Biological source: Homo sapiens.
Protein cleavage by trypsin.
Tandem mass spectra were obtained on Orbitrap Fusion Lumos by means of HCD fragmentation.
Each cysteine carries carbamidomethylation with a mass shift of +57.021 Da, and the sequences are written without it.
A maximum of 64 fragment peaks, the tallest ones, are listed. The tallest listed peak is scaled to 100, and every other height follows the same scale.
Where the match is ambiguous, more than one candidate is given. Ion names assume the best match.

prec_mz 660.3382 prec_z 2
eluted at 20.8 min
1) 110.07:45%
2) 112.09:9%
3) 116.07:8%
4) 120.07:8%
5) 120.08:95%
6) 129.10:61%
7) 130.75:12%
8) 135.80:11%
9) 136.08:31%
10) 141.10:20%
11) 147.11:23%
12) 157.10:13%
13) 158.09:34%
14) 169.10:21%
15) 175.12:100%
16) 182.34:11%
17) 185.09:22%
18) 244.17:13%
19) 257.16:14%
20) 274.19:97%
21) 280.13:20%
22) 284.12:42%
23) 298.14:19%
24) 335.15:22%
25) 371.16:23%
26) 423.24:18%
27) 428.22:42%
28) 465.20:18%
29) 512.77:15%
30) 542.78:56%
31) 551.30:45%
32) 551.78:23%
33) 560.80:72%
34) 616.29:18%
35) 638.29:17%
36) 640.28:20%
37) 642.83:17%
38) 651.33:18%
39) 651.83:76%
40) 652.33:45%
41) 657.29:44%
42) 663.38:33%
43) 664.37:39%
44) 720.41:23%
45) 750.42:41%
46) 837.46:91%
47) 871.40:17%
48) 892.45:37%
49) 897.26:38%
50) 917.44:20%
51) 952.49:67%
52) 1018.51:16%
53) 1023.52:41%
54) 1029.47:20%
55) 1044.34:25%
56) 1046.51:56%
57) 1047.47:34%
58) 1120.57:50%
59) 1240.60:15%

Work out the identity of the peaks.
R-NH3 immonium 112.09
F immonium 120.08
y1-NH3 158.09
y1 175.12
y2-NH3 257.16
y2 274.19
b4 428.22
precursor-H2O²⁺ 651.33
precursor-NH3²⁺ 651.83
b6 657.29
y5 663.38
y7 892.45
b8 917.44
b9-NH3 1029.47
b9 1046.51
y9-NH3 1047.47

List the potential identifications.
RVGDNDFLEVR
How sure: 99%

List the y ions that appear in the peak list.
y1, y2, y5 and y7.